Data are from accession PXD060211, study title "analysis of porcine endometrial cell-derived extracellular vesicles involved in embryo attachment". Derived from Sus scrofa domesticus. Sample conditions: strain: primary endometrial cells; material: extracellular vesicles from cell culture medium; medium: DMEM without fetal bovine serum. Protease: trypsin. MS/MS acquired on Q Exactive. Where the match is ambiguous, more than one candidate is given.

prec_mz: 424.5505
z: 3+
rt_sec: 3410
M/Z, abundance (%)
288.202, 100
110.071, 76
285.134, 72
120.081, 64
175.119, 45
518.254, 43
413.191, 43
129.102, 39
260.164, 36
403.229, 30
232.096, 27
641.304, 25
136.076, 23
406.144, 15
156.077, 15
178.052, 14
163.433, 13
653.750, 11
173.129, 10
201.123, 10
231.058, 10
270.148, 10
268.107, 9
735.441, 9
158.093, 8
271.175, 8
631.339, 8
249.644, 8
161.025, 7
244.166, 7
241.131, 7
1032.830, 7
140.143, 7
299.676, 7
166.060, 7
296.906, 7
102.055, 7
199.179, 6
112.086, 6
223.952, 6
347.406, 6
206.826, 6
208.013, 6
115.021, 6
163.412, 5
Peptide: FHQLDIDDLR [99%]
Formula: C56H86N16O18 | Theoretical neutral mass: 1270.6306 Da | Mass error: -0.7 ppm | Explained intensity: 59% | Bond coverage: 7 of 9 | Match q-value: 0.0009 | Measured neutral mass: 1270.630 Da | Order taken from the database: F1-H2, L4-D5
Annotation:
110.071  H immonium
112.086  R-NH3 immonium
120.081  F immonium
158.093  y1-NH3
175.119  y1
271.175  y2-NH3
285.134  b2
288.202  y2
403.229  y3
413.191  b3
518.254  y4
631.339  y5
641.304  b5